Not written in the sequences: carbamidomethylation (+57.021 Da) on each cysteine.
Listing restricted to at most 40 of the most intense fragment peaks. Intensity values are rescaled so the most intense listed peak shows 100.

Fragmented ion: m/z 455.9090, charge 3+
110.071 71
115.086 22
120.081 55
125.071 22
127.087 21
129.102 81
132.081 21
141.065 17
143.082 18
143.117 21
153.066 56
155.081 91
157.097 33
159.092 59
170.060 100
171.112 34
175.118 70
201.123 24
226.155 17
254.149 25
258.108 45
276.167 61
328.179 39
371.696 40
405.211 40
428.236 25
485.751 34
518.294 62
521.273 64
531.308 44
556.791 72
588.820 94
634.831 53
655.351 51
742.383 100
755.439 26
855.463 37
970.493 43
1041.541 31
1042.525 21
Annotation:
ion	m/z
y1	175.118
y2	276.167
y3	405.211
y4	518.294
y5	655.351
y5++	328.179
y6	742.383
y6++	371.696
y7	855.463
y7++	428.236
y8	970.493
y8++	485.751
y9	1041.541
y9++	521.273
y10++	556.791
y12++	634.831
b2	155.081
b3	254.149
a2	127.087
a3	226.155
internal-AA-CO	115.086
internal-GV-CO	129.102
internal-AA	143.082
internal-VA-CO	143.117
internal-GV	157.097
internal-VA	171.112
internal-LS	201.123
internal-AAD	258.108
imm H	110.071
Best hit: PGVAADLSHIETR
Posterior probability: 0.99
Next best: none found
Molecular formula: C58H96N18O20; Matched intensity: 72%; Bond coverage: 12 of 12; Protein match: Malate dehydrogenase, mitochondrial (Mdh2, P08249); Position in protein: 62-74; Organism: Mus musculus; Measured neutral mass: 1364.705 Da

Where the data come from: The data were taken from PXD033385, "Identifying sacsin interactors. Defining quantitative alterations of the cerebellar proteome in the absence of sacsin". Species listed for the study: Homo sapiens and Mus musculus. Protein cleavage by trypsin. Ion dissociation was performed by HCD.